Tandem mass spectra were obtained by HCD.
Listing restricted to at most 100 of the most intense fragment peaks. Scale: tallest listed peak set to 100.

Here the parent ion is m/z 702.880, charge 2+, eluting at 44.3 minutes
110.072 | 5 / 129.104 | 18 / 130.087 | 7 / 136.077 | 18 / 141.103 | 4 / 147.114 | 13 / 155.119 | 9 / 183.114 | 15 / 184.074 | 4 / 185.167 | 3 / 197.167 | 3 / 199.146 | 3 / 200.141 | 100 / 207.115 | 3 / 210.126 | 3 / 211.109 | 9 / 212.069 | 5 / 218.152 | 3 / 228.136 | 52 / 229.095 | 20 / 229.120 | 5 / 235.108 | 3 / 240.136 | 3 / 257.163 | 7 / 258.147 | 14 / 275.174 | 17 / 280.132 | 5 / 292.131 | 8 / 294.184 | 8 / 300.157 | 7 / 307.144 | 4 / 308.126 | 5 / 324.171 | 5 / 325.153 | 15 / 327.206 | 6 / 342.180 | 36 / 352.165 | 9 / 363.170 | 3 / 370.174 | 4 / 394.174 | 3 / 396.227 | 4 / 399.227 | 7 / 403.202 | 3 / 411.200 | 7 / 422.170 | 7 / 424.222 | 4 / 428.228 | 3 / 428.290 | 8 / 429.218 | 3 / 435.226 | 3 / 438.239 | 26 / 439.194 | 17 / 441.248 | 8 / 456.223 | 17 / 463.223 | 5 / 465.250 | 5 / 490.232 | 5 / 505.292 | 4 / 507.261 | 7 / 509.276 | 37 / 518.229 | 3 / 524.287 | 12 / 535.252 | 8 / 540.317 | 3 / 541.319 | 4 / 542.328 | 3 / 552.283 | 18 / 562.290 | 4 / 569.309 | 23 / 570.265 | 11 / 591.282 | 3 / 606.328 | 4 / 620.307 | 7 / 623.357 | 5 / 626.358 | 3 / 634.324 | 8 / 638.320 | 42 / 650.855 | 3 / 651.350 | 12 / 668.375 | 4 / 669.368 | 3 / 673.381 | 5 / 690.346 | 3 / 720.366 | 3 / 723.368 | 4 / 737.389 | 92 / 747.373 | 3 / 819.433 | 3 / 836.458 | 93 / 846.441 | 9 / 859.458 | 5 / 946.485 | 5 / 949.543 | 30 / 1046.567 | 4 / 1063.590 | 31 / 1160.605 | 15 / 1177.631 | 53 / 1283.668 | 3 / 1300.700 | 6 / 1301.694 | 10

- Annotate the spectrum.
  y1 +K = 147.11 | y2 +Q = 275.17 | y3 +Y = 438.24 | y4 +A = 509.28 | y5 +E = 638.32 | y6 +V = 737.39 | y7 +V = 836.46 | y8 +L = 949.54 | y9 +N = 1063.59 | y10 +N = 1177.63 | b2 +NL = 228.14 | b3 +N = 342.18 | b4 +N = 456.22 | b5 +L = 569.31 | b6 +V = 668.38 | y1-H2O = 129.10 | y1-NH3 = 130.09 | y2-H2O = 257.16 | y2-NH3 = 258.15 | y5-H2O = 620.31 | y6-NH3 = 720.37 | y7-NH3 = 819.43 | y9-NH3 = 1046.57 | y10-NH3 = 1160.61 | b2-H2O = 210.13 | b2-NH3 = 211.11 | b3-H2O = 324.17 | b3-NH3 = 325.15 | b4-NH3 = 439.19 | b5-NH3 = 552.28 | b6-NH3 = 651.35 | a2 = 200.14 | a4 = 428.23 | VV internal = 199.15 | AY-CO internal = 207.12 | NN internal = 229.10 | VE internal = 229.12 | AY internal = 235.11 | YQ internal = 292.13 | VEA internal = 300.16 | NLV internal = 327.21 | AYQ internal = 363.17 | VVEA internal = 399.23 | NNLV internal = 441.25 | VEAY internal = 463.22 | imm. Y = 136.08

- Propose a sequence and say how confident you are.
  NLNNLVVEAYQK
Posterior probability: 99%